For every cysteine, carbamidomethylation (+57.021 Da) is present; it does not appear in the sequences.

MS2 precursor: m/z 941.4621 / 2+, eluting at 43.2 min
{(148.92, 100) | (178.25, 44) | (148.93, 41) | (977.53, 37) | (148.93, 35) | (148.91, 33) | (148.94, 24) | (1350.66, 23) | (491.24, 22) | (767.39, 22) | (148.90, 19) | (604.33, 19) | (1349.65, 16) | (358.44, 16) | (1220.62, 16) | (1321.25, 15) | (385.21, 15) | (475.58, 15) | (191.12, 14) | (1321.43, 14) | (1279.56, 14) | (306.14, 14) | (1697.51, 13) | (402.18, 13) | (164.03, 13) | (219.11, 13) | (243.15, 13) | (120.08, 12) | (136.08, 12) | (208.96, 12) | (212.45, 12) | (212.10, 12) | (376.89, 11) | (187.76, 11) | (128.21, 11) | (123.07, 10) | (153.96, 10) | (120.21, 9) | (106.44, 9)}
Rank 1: AFSNLEENPIYLDQTK [99%]
Modified residues: none; Explained intensity: 28%; Bonds covered: 7 of 15; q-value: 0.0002; Precursor neutral mass: 1880.910 Da
Fragment annotation:
{(148.92, 100) none | (178.25, 44) none | (148.93, 41) none | (977.53, 37) y8+ | (148.93, 35) none | (148.91, 33) none | (148.94, 24) none | (1350.66, 23) y11+ M+1 | (491.24, 22) y4+ | (767.39, 22) y6+ | (148.90, 19) none | (604.33, 19) y5+ | (1349.65, 16) y11+ | (358.44, 16) none | (1220.62, 16) none | (1321.25, 15) none | (385.21, 15) none | (475.58, 15) none | (191.12, 14) a2+ | (1321.43, 14) none | (1279.56, 14) none | (306.14, 14) b3+ | (1697.51, 13) none | (402.18, 13) b4-H2O+ | (164.03, 13) none | (219.11, 13) b2+ | (243.15, 13) none | (120.08, 12) imm(F) | (136.08, 12) imm(Y) | (208.96, 12) none | (212.45, 12) none | (212.10, 12) none | (376.89, 11) none | (187.76, 11) none | (128.21, 11) none | (123.07, 10) none | (153.96, 10) none | (120.21, 9) none | (106.44, 9) none}

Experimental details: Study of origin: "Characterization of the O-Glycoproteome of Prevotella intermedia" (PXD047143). Sampled organism(s): Prevotella intermedia ATCC 25611 = DSM 20706. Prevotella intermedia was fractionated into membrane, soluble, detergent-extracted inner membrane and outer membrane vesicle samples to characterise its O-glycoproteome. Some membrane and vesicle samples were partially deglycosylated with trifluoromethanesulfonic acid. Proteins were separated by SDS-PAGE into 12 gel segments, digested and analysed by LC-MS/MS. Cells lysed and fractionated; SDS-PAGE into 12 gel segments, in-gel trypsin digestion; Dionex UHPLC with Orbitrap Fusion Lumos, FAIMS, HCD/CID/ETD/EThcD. Recorded for this sample: strain: ATCC 25611. Protein cleavage by trypsin. These spectra were measured on Orbitrap Fusion Lumos.